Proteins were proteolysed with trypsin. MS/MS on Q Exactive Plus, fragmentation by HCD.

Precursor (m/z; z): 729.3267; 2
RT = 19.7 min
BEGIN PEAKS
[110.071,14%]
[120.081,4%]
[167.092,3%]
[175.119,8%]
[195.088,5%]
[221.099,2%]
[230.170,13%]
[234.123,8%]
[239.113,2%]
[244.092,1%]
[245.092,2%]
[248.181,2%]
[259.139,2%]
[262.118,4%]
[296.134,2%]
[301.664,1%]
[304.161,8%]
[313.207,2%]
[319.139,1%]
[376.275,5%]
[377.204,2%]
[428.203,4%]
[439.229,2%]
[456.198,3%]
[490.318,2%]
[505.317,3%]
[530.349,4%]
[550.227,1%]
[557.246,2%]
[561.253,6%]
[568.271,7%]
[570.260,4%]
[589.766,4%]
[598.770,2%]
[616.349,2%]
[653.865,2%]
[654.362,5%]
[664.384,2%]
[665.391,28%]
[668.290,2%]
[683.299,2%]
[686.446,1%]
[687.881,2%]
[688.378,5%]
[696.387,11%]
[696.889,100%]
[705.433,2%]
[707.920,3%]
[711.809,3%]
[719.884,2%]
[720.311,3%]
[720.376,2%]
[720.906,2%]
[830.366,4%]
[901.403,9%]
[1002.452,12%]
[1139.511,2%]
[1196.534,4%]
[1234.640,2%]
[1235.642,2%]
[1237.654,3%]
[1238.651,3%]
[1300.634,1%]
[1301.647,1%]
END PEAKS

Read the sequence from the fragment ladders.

Taking the precursor at m/z 729.3267 with its charge of 2+, we get a neutral mass of 1456.639 Da.

Starting from water plus a proton (19.018), the y series reads from the C-terminus:
y1 175.119: +156.101 = R
y3 439.229: +264.110 = a gap that fits T + Y (order open)
y4 568.271: +129.042 = E
y5 683.299: +115.028 = D
y6 830.366: +147.067 = F
y7 901.403: +71.037 = A
y8 1002.452: +101.049 = T
y9 1139.511: +137.059 = H
y10 1196.534: +57.023 = G
Last y ion to whole peptide (MH+): 261.11 = a gap that fits F + N (order open)

Series: b; read from: N-terminus; start: a proton (1.007):
b2 262.118: +261.111 = a gap that fits F + N (order open)
b3 319.139: +57.021 = G
b4 456.198: +137.059 = H
b5 557.246: +101.048 = T

So far the sequence reads <gap 261.111>GHTAFDE<gap 264.110>R, with masses in place of the unread parts.

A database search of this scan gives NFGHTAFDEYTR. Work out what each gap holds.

261.111 = NF (calculated 261.111)
264.110 = YT (calculated 264.111)
Peptide mass: 1456.637 Da (calculated).

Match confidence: near certain
Annotated peaks: Imm-H (110.071), Imm-F (120.081), y(1) (175.119), a(2) (234.123), b(2)-NH3 (245.092), y(2)-NH3 (259.139), b(2) (262.118), internal GHT (296.134), b(3) (319.139), a(4) (428.203), y(3) (439.229), b(4) (456.198), b(5) (557.246), y(9)-H2O(2+) (561.253), y(4) (568.271), y(9)(2+) (570.260), y(10)-H2O(2+) (589.766), y(10)(2+) (598.770), y(5) (683.299), y(6) (830.366), y(7) (901.403), y(8) (1002.452), y(9) (1139.511), y(10) (1196.534)